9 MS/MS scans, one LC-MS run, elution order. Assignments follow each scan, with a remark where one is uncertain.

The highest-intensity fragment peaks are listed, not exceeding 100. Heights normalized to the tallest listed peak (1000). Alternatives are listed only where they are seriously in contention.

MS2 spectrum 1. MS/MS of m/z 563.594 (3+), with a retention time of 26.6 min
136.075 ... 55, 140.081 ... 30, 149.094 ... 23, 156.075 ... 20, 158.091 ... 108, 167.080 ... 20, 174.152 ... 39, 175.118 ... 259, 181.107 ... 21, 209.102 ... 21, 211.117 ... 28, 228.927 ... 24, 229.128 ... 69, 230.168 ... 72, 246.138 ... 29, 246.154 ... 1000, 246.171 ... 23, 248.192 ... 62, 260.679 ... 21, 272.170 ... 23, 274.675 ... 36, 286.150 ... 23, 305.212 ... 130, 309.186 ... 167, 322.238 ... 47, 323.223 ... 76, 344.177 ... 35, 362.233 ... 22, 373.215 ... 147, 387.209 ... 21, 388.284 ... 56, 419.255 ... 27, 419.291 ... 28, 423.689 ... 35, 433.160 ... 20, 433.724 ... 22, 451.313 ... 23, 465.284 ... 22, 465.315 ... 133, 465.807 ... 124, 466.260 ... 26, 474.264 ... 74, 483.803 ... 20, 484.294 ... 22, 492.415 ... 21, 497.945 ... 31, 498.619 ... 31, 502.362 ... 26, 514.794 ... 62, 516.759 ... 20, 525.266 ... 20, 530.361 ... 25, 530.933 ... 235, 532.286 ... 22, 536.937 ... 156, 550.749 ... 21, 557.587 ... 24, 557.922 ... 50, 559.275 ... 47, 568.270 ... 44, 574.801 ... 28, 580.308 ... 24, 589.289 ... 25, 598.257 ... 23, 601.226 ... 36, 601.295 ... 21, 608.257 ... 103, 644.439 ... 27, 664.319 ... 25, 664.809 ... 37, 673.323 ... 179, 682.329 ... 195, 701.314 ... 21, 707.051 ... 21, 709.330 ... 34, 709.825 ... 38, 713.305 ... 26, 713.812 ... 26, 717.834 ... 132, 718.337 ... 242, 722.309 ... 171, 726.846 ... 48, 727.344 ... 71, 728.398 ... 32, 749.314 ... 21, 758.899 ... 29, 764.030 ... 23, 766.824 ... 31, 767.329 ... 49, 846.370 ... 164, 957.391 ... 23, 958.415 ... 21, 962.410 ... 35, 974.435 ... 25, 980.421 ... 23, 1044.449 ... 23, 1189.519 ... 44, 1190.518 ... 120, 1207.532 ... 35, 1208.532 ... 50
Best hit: (+304.21)-SRS(+79.97)QPC(+57.02)DLDAR - highly likely, 90%; (+304.21)-S(+79.97)RSQPC(+57.02)DLDAR - less likely, 10%
The site of the modification is ambiguous.
Modifications: a TMTpro tag on the N-terminus, phosphorylation on S3 and carbamidomethylation on C6 | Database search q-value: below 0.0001
Interpreted peaks (top candidate):
175.118: y1
246.154: y2
474.264: y4
589.289: y5
749.314: y6
846.370: y7
423.689: y7^2
974.435: y8
274.675: b2^2
550.749: b6^2
608.257: b7^2
722.309: b9^2
158.091: y1-NH3
229.128: y2-NH3
309.186: b3-H3PO4^2
373.215: b4-H3PO4^2
673.323: b9-H3PO4^2
713.305: b9-H2O^2
530.933: parent-H3PO4^3
557.587: parent-H2O^3
557.922: parent-NH3^3
601.226: int. PC(+57.02)DLD
305.212: cleaved tag
713.812: b9-H2O^2 13C

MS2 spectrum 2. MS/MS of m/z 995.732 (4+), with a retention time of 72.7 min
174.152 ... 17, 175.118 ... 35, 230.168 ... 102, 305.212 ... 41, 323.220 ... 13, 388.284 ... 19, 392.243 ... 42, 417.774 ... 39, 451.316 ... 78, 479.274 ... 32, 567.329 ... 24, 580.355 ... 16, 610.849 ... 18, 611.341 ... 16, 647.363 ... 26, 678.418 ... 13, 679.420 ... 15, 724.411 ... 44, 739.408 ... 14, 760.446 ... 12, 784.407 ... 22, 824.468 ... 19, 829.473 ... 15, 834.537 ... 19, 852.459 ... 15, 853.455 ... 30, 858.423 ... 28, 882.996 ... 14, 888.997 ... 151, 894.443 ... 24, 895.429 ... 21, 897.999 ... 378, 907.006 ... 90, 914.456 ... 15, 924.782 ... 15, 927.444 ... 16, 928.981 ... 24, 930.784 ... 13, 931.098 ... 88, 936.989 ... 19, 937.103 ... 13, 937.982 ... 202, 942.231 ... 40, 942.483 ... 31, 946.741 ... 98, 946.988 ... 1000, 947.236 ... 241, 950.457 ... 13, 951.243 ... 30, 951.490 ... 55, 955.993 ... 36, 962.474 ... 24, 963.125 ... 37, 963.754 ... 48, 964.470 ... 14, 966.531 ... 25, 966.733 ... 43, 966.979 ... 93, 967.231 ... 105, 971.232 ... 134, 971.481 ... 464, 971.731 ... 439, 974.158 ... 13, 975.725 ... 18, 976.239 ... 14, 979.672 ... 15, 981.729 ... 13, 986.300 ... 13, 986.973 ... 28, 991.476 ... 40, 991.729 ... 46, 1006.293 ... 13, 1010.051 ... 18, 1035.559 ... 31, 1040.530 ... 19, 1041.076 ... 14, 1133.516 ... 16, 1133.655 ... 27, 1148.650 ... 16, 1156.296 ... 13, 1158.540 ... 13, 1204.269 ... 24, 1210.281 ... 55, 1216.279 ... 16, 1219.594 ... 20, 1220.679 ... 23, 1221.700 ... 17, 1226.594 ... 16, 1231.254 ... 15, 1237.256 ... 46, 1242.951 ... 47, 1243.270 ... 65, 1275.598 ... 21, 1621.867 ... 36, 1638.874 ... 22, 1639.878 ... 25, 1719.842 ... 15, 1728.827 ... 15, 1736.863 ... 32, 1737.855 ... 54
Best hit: (+304.21)-SSQGTES(+79.97)GK(+304.21)DS(+79.97)EQENGLGSLSPSDLNK(+304.21)R - more likely than not, 80%; (+304.21)-SSQGTES(+79.97)GK(+304.21)DSEQENGLGS(+79.97)LSPSDLNK(+304.21)R - less likely, 5%
The site of the modification is ambiguous.
Interpreted peaks (top candidate):
175.118: y1
834.537: y4
417.774: y4^2
1133.655: y7
567.329: y7^2
1220.679: y8
610.849: y8^2
739.408: y11^2
824.468: y13^2
1010.051: y16^2
392.243: b1
479.274: b2
894.443: b6
936.989: y15-H2O^2
784.407: b10-H3PO4^2
971.232: parent-H3PO4^4
991.476: parent-NH3^4
305.212: cleaved tag
971.481: parent-H3PO4^4 13C
971.731: parent-H3PO4^4 13C2
991.729: parent-NH3^4 13C

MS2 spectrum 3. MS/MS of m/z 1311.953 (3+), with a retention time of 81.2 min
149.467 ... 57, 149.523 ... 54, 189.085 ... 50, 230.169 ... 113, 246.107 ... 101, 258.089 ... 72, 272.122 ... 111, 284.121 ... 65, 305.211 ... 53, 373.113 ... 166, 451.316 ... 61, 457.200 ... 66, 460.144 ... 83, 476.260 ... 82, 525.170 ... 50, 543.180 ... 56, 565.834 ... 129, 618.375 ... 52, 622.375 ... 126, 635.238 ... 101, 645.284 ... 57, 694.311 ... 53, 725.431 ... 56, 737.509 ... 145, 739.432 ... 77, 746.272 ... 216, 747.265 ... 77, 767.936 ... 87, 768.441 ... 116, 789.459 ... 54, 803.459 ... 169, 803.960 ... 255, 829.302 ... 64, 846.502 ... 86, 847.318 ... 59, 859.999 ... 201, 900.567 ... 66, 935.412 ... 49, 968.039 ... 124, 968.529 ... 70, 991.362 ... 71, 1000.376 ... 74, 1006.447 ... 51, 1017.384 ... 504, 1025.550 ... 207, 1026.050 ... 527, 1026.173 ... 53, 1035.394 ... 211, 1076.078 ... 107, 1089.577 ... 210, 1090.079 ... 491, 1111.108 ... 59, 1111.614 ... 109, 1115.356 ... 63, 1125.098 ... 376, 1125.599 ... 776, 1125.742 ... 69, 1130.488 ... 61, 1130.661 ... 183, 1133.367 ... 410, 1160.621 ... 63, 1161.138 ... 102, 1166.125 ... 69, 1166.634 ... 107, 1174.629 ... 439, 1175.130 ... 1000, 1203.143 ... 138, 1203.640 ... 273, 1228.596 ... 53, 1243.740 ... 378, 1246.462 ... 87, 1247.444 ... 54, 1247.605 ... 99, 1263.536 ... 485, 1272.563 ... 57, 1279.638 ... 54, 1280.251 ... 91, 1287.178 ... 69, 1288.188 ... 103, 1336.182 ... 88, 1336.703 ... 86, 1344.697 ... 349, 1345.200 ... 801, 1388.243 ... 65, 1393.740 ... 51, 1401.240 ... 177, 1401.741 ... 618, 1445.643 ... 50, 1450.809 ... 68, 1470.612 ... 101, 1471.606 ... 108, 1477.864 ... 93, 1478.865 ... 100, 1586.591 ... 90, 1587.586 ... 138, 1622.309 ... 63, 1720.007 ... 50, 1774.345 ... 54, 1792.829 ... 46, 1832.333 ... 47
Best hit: (+304.21)-K(+304.21)YTELPHGAISEDQAVGPADIPC(+57.02)DS(+79.97)TGQTST - about even, 60%; (+304.21)-K(+304.21)YTELPHGAISEDQAVGPADIPC(+57.02)DST(+79.97)GQTST - less likely, 15%; (+304.21)-K(+304.21)YTELPHGAISEDQAVGPADIPC(+57.02)DSTGQTS(+79.97)T - less likely, 10%; (+304.21)-K(+304.21)YTELPHGAISEDQAVGPADIPC(+57.02)DSTGQT(+79.97)ST - less likely, 10%
The site of the modification is ambiguous.
Interpreted peaks (top candidate):
1133.367: y10
1246.462: y11
1586.591: y15
737.509: b1
900.567: b2
1130.661: b4
565.834: b4^2
1243.740: b5
622.375: b5^2
1477.864: b7
739.432: b7^2
767.936: b8^2
803.459: b9^2
859.999: b10^2
968.039: b12^2
1025.550: b13^2
1089.577: b14^2
1125.098: b15^2
1174.629: b16^2
1203.143: b17^2
1287.178: b19^2
1344.697: b20^2
1401.240: b21^2
189.085: y2-H2O
1035.394: y10-H3PO4
1115.356: y10-H2O
1166.125: b16-NH3^2
1336.182: b20-NH3^2
284.121: int. PAD
373.113: int. PC(+57.02)D
476.260: int. PHGAI
305.211: cleaved tag
768.441: b8^2 13C
803.960: b9^2 13C
1090.079: b14^2 13C
1125.599: b15^2 13C
1166.634: b16-NH3^2 13C
1175.130: b16^2 13C
1203.640: b17^2 13C
1345.200: b20^2 13C
1478.865: b7 13C
1587.586: y15 13C

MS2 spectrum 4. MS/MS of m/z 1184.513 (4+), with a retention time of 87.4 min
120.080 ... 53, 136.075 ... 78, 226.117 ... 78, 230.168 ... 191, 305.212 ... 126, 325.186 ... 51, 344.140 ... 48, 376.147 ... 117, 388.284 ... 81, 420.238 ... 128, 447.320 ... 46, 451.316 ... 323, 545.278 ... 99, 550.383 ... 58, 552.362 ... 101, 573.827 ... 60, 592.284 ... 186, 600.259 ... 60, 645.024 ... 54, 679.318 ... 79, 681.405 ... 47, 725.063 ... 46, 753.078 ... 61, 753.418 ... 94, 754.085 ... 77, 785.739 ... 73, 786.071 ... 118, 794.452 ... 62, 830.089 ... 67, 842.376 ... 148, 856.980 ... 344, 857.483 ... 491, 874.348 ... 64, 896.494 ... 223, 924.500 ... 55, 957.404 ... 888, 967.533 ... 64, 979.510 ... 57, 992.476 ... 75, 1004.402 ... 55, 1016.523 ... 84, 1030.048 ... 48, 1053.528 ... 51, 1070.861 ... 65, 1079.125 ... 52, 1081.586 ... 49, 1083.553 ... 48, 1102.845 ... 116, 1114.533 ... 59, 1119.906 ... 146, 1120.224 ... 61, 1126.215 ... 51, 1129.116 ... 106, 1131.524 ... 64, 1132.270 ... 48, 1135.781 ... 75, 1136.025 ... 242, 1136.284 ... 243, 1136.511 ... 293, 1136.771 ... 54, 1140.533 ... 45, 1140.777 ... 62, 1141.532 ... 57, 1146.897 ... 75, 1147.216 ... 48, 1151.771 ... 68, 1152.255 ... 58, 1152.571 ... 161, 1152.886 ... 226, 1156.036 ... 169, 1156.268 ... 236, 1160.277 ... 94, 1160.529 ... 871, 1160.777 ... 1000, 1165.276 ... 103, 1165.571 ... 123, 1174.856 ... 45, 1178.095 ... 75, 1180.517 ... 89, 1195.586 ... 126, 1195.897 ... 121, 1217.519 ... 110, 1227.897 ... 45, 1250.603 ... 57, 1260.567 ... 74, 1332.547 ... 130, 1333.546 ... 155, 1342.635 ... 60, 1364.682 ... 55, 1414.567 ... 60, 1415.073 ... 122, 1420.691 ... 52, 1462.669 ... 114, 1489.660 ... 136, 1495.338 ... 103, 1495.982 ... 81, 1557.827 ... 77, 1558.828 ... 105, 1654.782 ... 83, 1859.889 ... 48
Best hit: (+304.21)-DGDSYDPYDFS(+79.97)DTEEEMPQVHT(+79.97)PK(+304.21)TADSQETK(+304.21) - about even, 60%; (+304.21)-DGDSYDPYDFSDT(+79.97)EEEMPQVHT(+79.97)PK(+304.21)TADSQETK(+304.21) - less likely, 25%
The site of the modification is ambiguous.
Interpreted peaks (top candidate):
451.316: y1
552.362: y2
681.405: y3
896.494: y5
856.980: y10^2
1178.095: y15^2
785.739: y15^3
420.238: b1
592.284: b3
679.318: b4
842.376: b5
957.404: b6
1217.519: b8
1332.547: b9
1129.116: y15-H3PO4^2
325.186: int. PQV
376.147: int. YDP
120.080: immonium F
136.075: immonium Y
305.212: cleaved tag
786.071: y15^3 13C
857.483: y10^2 13C
1333.546: b9 13C

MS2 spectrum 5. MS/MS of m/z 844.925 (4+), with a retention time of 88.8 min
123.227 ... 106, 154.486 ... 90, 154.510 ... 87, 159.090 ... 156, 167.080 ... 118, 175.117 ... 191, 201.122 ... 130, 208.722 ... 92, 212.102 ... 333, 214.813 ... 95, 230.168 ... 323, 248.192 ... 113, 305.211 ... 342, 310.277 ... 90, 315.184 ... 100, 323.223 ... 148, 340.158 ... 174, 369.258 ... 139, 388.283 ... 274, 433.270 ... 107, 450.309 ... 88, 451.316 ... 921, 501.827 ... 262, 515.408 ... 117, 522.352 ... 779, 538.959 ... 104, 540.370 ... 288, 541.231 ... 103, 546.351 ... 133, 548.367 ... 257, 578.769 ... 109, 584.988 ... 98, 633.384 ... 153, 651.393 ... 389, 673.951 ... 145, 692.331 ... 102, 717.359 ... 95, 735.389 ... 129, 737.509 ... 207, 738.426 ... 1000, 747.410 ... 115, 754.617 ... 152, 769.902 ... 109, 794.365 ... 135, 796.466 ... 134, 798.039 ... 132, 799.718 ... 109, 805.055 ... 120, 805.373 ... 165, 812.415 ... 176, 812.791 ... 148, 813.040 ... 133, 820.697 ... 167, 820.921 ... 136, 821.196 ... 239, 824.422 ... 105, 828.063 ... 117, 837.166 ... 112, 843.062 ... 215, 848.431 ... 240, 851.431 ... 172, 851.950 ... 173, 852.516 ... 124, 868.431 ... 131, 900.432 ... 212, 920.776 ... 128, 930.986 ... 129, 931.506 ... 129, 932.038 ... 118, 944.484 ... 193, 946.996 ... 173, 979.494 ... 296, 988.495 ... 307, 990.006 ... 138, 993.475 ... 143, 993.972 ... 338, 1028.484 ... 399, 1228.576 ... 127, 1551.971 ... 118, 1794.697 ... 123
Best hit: (+304.21)-RS(+79.97)QERDNLGM(+15.99)LVWSPNQNLSEAK(+304.21) - highly likely, 90%
Modifications: a TMTpro tag on the N-terminus, phosphorylation on S2, oxidation on M10 and a TMTpro tag on K23 | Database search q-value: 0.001
Interpreted peaks:
451.316: y1
522.352: y2
651.393: y3
738.426: y4
578.769: b6^2
692.331: b8^2
794.365: b10^2
900.432: b12^2
993.475: b13^2
633.384: y3-H2O
944.484: b13-H3PO4^2
1028.484: b14-NH3^2
340.158: int. PNQ
159.090: immonium W
305.211: cleaved tag

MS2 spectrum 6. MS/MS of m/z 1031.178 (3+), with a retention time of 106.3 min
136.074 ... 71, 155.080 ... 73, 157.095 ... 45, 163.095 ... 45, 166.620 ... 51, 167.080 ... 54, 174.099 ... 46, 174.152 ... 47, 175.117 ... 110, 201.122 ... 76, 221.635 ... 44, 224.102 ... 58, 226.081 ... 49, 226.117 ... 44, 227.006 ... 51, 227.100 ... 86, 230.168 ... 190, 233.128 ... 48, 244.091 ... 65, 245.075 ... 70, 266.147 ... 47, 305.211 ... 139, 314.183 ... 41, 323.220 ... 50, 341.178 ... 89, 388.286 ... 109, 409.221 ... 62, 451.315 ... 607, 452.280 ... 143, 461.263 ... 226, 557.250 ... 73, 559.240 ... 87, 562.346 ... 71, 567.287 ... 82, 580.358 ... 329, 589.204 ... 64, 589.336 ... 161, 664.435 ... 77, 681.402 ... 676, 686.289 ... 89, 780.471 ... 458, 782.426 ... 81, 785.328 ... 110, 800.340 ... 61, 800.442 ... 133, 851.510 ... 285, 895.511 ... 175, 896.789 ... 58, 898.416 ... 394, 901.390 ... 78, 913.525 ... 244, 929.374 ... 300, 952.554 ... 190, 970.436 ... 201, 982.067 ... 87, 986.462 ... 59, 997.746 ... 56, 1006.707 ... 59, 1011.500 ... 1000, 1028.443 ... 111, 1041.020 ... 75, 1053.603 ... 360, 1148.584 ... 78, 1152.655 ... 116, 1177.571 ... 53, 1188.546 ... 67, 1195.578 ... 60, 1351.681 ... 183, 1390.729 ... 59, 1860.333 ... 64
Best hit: (+304.21)-SS(+79.97)PELLPSGVTDENEVTTAVTEK(+304.21) - highly likely, 85%; (+304.21)-S(+79.97)SPELLPSGVTDENEVTTAVTEK(+304.21) - less likely, 15%
The site of the modification is ambiguous.
Modifications: a TMTpro tag on the N-terminus, phosphorylation on S2 and a TMTpro tag on K23
Interpreted peaks (top candidate):
451.315: y1
580.358: y2
681.402: y3
780.471: y4
851.510: y5
952.554: y6
1053.603: y7
1041.020: y17^2
559.240: b2
785.328: b4
898.416: b5
1011.500: b6
1195.578: b8
1351.681: b10
562.346: y2-H2O
461.263: b2-H3PO4
800.442: b5-H3PO4
913.525: b6-H3PO4
1177.571: b8-H2O
157.095: int. GV
201.122: int. VT
226.081: int. EN-H2O
227.100: int. PE
244.091: int. EN
245.075: int. DE
341.178: int. PSGV
557.250: int. PSGVTD
305.211: cleaved tag

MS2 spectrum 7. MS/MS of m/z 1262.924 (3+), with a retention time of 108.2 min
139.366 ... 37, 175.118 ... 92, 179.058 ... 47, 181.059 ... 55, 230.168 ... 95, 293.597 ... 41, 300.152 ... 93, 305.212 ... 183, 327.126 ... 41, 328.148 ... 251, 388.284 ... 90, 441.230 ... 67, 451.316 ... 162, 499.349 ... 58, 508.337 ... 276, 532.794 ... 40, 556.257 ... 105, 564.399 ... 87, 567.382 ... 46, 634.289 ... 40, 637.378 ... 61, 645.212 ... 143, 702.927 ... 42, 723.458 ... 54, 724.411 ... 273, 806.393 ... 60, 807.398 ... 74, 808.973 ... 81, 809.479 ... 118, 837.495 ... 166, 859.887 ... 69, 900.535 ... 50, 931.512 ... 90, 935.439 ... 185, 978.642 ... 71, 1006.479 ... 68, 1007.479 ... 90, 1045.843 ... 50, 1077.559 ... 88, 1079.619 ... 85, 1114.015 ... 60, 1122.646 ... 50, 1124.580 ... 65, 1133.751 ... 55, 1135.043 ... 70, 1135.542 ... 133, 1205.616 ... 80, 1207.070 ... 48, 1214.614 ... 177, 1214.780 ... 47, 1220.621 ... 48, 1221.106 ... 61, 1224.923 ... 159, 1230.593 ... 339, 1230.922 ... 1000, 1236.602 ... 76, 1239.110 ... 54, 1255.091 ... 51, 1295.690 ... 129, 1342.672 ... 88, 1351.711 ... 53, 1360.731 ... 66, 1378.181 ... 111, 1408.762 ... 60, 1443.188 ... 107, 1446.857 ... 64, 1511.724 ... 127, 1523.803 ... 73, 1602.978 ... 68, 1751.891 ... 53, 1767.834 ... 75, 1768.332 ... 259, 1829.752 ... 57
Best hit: (+42.01)-ADVLDLHEAGGEDFAMDEDGDES(+79.97)IHK(+304.21)LK(+304.21) - highly likely, 90%
Modifications: acetylation on the N-terminus, phosphorylation on S23, a TMTpro tag on K26 and a TMTpro tag on K28 | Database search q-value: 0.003
Interpreted peaks:
451.316: y1
564.399: y2
1133.751: y4
567.382: y4^2
328.148: b3
441.230: b4
556.257: b5
806.393: b7
935.439: b8
1006.479: b9
808.973: y9-H3PO4^2
300.152: a3
305.212: cleaved tag
809.479: y9-H3PO4^2 13C

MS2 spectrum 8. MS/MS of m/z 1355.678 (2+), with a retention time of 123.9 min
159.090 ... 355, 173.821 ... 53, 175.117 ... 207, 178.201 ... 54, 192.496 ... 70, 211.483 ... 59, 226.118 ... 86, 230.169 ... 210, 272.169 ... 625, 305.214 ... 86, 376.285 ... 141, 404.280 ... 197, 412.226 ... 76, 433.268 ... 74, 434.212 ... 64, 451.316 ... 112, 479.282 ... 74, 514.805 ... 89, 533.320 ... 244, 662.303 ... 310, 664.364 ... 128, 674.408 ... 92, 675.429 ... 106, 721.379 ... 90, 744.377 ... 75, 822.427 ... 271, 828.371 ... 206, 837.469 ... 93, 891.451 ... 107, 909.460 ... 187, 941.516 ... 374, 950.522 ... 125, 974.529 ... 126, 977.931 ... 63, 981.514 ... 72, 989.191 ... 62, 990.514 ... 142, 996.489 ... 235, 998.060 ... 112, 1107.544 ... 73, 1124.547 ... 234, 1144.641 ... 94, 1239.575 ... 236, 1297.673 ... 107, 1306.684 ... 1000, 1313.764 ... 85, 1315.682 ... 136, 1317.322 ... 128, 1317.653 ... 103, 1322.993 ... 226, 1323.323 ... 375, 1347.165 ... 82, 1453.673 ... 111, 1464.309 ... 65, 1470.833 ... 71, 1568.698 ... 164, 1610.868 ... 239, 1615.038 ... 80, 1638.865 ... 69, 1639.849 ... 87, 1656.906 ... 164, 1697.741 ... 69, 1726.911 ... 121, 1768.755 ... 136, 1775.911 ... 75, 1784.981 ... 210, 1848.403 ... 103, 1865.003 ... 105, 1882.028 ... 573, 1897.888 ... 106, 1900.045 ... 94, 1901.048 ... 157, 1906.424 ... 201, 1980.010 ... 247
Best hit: (+304.21)-QGAIYHGLATLLNQPS(+79.97)PMMQR - almost certain, 99%
Modifications: a TMTpro tag on the N-terminus and phosphorylation on S16 | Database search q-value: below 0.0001
Interpreted peaks:
175.117: y1
434.212: y3
662.303: y5
433.268: b1
674.408: b4
837.469: b5
974.529: b6
1144.641: b8
1656.906: b13
1784.981: b14
1882.028: b15
941.516: b15^2
828.371: y7-H3PO4
1865.003: b15-NH3
1306.684: parent-H3PO4^2
305.214: cleaved tag

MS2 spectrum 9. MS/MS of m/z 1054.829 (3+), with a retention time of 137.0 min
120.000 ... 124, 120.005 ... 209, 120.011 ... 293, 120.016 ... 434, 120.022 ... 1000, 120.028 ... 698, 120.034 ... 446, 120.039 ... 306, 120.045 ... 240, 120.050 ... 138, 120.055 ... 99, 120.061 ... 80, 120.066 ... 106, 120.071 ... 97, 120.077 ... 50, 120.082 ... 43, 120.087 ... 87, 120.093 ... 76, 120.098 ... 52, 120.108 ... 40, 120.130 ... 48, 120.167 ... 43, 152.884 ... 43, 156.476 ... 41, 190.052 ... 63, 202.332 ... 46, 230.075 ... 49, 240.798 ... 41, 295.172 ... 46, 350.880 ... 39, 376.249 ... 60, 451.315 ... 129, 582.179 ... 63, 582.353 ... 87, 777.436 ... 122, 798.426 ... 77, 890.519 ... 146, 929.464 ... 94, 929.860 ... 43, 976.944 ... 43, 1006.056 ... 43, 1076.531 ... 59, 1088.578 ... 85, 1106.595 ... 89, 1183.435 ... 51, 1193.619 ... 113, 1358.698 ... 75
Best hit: (+304.21)-ASSQVLSESPS(+79.97)QDSLDAFMSEMK(+304.21) - about even, 40%; (+304.21)-ASSQVLSESPSQDS(+79.97)LDAFMSEMK(+304.21) - about even, 40%; (+304.21)-ASSQVLSES(+79.97)PSQDSLDAFMSEMK(+304.21) - less likely, 10%
The site of the modification is ambiguous.
Interpreted peaks (top candidate):
451.315: y1
582.353: y2
798.426: y4
929.464: y5
1076.531: y6
376.249: b1
777.436: b5
890.519: b6
1106.595: b8
1193.619: b9
1088.578: b8-H2O

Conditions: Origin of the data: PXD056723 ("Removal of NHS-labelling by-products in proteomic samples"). Species listed for the study: Homo sapiens and Bos taurus. Tryptic digests labelled with TMTpro, quenched/treated with Tris, hydroxylamine or methylamine (or methanol, ammonium hydroxide for protein mix, 3 h); channels pooled and phosphopeptides enriched with magnetic Zr IMAC beads; LC-MS/MS on Orbitrap Ascend. Sample conditions: strain: Expi293; material: cell line tryptic peptides; treatment: pooled quench conditions; extract: phosphopeptide enriched (Zr IMAC); pooled channels: Tris, hydroxylamine, methylamine quench. Proteins were digested with trypsin. The fragmentation method was HCD, and the measurements were made on Orbitrap Ascend.